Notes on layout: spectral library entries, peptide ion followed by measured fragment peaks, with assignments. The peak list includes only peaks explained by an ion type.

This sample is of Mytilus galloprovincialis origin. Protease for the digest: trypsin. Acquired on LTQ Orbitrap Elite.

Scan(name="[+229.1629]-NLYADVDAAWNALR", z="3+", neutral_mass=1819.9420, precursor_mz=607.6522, data=[(136.075,468,"immonium Y"),(158.092,110,"y1-NH3"),(175.119,245,"y1"),(187.071,111,"int(AD)"),(187.108,109,"int(DV-CO)"),(215.102,140,"int(DV)"),(230.170,174,"intact tag"),(258.123,83,"int(AW)"),(271.176,120,"y2-NH3"),(286.140,67,"int(ADV)"),(288.202,91,"y2"),(301.130,66,"int(WN)"),(344.213,440,"b1"),(429.302,105,"a2"),(456.253,112,"y4-NH3"),(457.296,824,"b2"),(473.282,256,"y4"),(620.360,480,"b3"),(659.360,418,"y5"),(663.397,85,"a4"),(691.396,200,"b4"),(730.394,159,"y6"),(801.434,153,"y7"),(806.422,999,"b5"),(916.457,259,"y8"),(1020.511,181,"b7")])
Confidence: 99%

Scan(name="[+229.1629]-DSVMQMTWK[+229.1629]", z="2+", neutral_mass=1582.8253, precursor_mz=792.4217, data=[(159.092,87,"immonium W"),(230.171,999,"intact tag"),(345.197,294,"b1"),(376.276,419,"y1"),(404.233,215,"a2"),(432.230,381,"b2"),(503.303,304,"a3"),(531.297,338,"b3"),(562.355,203,"y2"),(662.338,386,"b4"),(663.403,130,"y3"),(762.403,148,"a5"),(790.397,453,"b5"),(794.439,112,"y4"),(921.432,120,"b6")])
Confidence: 99%